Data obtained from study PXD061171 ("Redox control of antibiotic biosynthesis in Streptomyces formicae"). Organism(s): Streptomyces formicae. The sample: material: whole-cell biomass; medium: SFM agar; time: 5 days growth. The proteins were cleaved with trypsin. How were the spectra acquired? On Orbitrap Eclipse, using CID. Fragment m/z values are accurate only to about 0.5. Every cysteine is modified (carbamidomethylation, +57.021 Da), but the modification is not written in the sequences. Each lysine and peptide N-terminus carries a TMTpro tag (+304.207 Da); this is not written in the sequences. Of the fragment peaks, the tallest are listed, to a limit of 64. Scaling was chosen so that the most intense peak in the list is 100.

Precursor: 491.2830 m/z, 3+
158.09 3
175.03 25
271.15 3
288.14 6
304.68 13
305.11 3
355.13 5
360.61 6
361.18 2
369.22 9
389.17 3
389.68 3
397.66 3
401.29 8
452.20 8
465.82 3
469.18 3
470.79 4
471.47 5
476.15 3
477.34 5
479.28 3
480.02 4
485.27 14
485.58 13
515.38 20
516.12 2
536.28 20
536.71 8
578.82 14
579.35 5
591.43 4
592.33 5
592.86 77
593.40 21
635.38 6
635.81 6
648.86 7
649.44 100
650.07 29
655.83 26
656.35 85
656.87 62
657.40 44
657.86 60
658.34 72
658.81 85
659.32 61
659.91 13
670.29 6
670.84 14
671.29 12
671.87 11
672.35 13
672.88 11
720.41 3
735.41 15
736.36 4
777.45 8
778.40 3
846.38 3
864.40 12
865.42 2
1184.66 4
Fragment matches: 175.03 y1 +R; 288.14 y2 +I; 401.29 y3 +L; 515.38 y4 +N; 735.41 y6 +GY; 864.40 y7 +E; 452.20 b1 +F; 304.68 b2^2 +R; 369.22 b3^2 +E; 397.66 b4^2 +G; 479.28 b5^2 +Y; 536.28 b6^2 +N; 1184.66 b7 +L; 592.86 b7^2; 649.44 b8^2 +I; 158.09 y1-NH3; 271.15 y2-NH3; 846.38 y7-H2O; 591.43 b2-NH3; 720.41 b3-NH3; 777.45 b4-NH3; 485.27 p-H2O^3; 736.36 y6+i; 778.40 b4-NH3+i; 865.42 y7+i
Candidates, best first:
#1 FREGYNLIR (almost certain)
Calculated monoisotopic mass: 1470.8268 Da | Precursor mass error: +0.3 ppm | Backbone bonds with an ion: 8 of 8 | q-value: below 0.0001 | Protein match: TolB protein (KY5_0227c, A0A291Q171) | Precursor neutral mass: 1470.827 Da | Order not fixed by the main ion series: none